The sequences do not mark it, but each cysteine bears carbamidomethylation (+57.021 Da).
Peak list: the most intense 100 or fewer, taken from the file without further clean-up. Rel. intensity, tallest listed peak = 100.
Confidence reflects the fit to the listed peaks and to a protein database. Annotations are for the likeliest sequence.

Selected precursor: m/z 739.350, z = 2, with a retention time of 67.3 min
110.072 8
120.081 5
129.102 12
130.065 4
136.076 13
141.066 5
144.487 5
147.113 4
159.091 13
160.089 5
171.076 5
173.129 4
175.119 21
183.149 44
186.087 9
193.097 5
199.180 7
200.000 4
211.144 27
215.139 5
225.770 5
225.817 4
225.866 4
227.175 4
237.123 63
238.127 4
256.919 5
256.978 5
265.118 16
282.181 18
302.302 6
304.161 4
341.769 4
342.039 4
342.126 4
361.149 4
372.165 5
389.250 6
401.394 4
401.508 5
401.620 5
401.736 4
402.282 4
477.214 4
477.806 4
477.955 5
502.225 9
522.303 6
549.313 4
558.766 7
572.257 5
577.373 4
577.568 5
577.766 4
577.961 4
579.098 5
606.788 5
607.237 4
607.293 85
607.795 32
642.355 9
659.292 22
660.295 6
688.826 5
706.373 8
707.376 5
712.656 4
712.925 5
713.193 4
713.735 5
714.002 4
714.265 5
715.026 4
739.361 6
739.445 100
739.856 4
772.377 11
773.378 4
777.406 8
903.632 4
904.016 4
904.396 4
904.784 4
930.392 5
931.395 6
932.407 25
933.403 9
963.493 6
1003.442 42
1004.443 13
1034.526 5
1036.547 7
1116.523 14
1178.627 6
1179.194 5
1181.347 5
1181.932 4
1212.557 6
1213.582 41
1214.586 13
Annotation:
175.12 → y1
304.16 → y2
572.26 → y4
659.29 → y5
772.38 → y6
932.41 → y7
1003.44 → y8
502.23 → y8++
1116.52 → y9
558.77 → y9++
1213.58 → y10
607.29 → y10++
688.83 → y11++
265.12 → b2
237.12 → a2
183.15 → int(PL-CO)
211.14 → int(PL)
282.18 → int(PLA)
110.07 → H immonium
136.08 → Y immonium
238.13 → a2 M+1
607.80 → y10++ M+1
660.30 → y5 M+1
773.38 → y6 M+1
933.40 → y7 M+1
1004.44 → y8 M+1
1214.59 → y10 M+1
Proposed peptide: TYPLACLSMHER, probability 99%
Formula: C63H100N18O19S2
Share of listed intensity explained: 54%
Source protein: Manganese superoxide dismutase (A0A0F7SM69)
Residues: 262-273
Protein's organism: Phaffia rhodozyma
Neutral mass: 1476.685 Da
Residues the ladder does not order: M9-H10

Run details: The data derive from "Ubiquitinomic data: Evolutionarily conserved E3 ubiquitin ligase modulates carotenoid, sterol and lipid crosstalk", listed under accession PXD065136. The biological source of the sample is Phaffia rhodozyma. Experimental condition: strain: CBS 6938; genotype: wild type; material: cells; time: 12 h culture; extract: K-ε-GG ubiquitin remnant peptide enrichment. The protease here was trypsin. Precursors were fragmented using HCD; instrument: Q Exactive HF-X.